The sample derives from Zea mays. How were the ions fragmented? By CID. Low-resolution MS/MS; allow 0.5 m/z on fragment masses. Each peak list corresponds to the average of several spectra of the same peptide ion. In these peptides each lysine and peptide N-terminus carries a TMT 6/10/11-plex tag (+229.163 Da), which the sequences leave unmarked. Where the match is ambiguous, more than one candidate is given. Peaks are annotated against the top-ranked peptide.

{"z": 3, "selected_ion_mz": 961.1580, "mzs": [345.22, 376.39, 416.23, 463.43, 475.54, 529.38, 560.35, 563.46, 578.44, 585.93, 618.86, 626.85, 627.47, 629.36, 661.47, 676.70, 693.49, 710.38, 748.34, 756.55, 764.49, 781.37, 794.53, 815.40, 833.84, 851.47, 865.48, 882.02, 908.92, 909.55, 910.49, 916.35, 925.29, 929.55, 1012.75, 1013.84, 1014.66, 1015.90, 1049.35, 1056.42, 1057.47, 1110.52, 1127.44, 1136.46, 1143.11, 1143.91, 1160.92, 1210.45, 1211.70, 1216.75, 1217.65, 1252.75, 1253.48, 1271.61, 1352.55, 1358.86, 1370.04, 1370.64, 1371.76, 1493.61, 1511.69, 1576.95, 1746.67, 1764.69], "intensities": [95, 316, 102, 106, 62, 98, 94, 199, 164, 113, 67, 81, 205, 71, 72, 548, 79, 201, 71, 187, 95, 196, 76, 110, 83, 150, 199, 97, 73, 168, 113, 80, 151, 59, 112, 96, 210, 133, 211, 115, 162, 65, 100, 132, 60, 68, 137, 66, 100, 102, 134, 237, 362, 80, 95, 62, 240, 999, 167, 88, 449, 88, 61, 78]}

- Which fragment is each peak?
  376.39 (y1), 463.43 (y2), 578.44 (y3), 764.49 (y4), 851.47 (y5), 1014.66 (y6), 1511.69 (y11), 756.55 (y11++), 629.36 (b4), 815.40 (b5), 929.55 (b6), 1057.47 (b7), 529.38 (b7++), 1271.61 (b9), 1370.64 (b10), 1210.45 (b19++), 1253.48 (b20++), 560.35 (y3-H2O), 1110.52 (y7-NH3), 676.70 (b10-H2O++), 1127.44 (y17++ or y7), 1371.76 (b10 M+1)

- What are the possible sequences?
  GNPMWNQLTVPEASLYSWDSK
Reliability: confident, 99%
Alternatives: n/a

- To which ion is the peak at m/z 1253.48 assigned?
  That peak, m/z 1253.48, is b20++: the first 20 residues (GNPMWNQLTVPEASLYSWDS), charge 2+.